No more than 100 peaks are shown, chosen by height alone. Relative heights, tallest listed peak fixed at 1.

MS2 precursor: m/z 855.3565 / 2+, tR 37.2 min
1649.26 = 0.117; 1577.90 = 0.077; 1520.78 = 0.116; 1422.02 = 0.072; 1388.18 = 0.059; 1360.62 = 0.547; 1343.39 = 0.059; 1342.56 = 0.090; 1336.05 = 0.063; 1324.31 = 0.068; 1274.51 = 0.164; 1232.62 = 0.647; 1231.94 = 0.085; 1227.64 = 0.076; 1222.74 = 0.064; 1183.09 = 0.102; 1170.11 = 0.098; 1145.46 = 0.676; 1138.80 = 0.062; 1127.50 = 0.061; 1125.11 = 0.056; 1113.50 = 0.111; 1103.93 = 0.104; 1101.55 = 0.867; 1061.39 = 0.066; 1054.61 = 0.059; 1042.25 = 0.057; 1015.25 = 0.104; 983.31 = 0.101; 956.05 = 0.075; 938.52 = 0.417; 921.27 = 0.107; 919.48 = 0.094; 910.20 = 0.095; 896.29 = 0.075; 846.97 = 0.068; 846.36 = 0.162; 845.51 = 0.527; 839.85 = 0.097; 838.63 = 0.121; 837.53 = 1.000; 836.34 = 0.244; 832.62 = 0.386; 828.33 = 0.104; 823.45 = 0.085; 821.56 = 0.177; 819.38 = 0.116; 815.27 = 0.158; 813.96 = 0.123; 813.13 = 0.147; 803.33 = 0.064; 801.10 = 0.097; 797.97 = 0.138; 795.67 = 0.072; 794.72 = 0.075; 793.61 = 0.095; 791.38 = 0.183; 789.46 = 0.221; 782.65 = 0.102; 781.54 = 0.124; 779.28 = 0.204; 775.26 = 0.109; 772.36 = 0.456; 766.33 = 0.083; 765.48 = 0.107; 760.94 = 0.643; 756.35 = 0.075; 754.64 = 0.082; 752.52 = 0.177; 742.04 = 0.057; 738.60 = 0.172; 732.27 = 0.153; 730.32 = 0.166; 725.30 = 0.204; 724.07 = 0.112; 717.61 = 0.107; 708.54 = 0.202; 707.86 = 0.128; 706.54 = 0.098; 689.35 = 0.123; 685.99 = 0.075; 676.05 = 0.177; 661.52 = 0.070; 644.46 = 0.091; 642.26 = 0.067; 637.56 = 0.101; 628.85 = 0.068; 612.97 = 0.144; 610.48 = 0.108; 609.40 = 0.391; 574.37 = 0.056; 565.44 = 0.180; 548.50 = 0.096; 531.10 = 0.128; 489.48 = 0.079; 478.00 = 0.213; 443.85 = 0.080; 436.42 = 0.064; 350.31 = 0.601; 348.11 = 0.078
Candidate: AHLNEPEFYMQC[Carbamidomethyl]GN
Reliability: 99%
Elemental formula: C73H104N20O24S2
Monoisotopic mass: 1708.6974 Da
Precursor mass error: +0.6 ppm
Backbone bonds with an ion: 9 of 13
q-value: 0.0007
Measured neutral mass: 1708.698 Da
Peptide ends: one end was not made by the enzyme
Peak identities: 350.31: y3; 436.42: b4; 478.00: y4; 548.50: b5-NH3; 565.44: b5; 609.40: y5; 610.48: y5 13C; 644.46: b6-H2O; 760.94: b12^2; 772.36: y6; 791.38: b7; 919.48: y7; 938.52: b8; 1101.55: b9; 1127.50: y9-H2O; 1145.46: y9; 1232.62: b10; 1274.51: y10; 1342.56: b11-H2O; 1343.39: b11-H2O 13C; 1360.62: b11; 1520.78: b12; 1577.90: b13

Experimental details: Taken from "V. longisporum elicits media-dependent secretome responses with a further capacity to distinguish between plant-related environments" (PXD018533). This sample is of Verticillium longisporum origin. Sample details: strain: Vl43; material: culture supernatant (exoproteome); medium: simulated xylem medium; time: 4 days in test medium after 4 days pre-culture. The proteins underwent trypsin digestion. The fragmentation method was CID, and the measurements were made on LTQ Orbitrap Velos. Fragment m/z values are accurate only to about 0.5.